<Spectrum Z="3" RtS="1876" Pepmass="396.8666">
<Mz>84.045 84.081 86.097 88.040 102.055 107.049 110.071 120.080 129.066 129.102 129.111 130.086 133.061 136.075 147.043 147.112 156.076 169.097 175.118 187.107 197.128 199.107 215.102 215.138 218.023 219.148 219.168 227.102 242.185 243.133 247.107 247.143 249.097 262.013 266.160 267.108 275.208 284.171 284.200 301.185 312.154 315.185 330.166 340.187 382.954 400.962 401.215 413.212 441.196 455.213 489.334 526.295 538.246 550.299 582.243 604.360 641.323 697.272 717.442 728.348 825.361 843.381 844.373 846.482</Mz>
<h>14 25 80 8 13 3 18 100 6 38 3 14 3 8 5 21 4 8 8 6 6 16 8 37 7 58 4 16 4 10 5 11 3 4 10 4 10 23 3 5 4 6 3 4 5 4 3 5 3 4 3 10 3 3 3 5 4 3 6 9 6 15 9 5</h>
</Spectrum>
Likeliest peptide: VFVDSDLEHK
P(correct): 99%
Formula: C53H81N13O18
Mass error: -3.6 ppm
Intensity explained: 66%
Cleavages seen: 8 of 9
From protein: histidine kinase (NITMOv2_4074, A0A0K2GHM6)
Residues: 222-231
Assignments: 120.080 imm(F), 86.097 imm(L/I), 219.148 a2, 129.102 y1-H2O, 84.081 imm(K-NH3), 284.171 y2, 147.112 y1, 110.071 imm(H), 843.381 y7, 130.086 y1-NH3, 84.045 imm(E-H2O), 102.055 imm(E), 247.143 b2, 266.160 y2-H2O, 526.295 y4, 728.348 y6, 215.102 int(VD), 88.040 imm(D), 187.107 int(VD-CO), 413.212 y3, 641.323 y5, 267.108 int(EH), 249.097 int(EH-H2O)
Likely co-fragmented peptide: LEPELDTIKK, charge 3, m/z 395.89; its peaks: 243.133 b2, 275.208 y2, 340.187 b3, 489.334 y4, 604.360 y5, 717.442 y6

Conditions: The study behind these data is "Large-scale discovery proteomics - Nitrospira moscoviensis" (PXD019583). Sample source (organism): Nitrospira moscoviensis. Conditions of this sample: run type: fraction series; strain: M-1; genome: NZ_CP011801.1; material: cells; medium: NOB mineral salts medium with nitrite; setting: membrane bioreactor, steady state; extract: soluble protein fraction, high pH reversed-phase fractionated; fraction: high pH fraction 2. The digestion used trypsin. Instrument used: Q Exactive.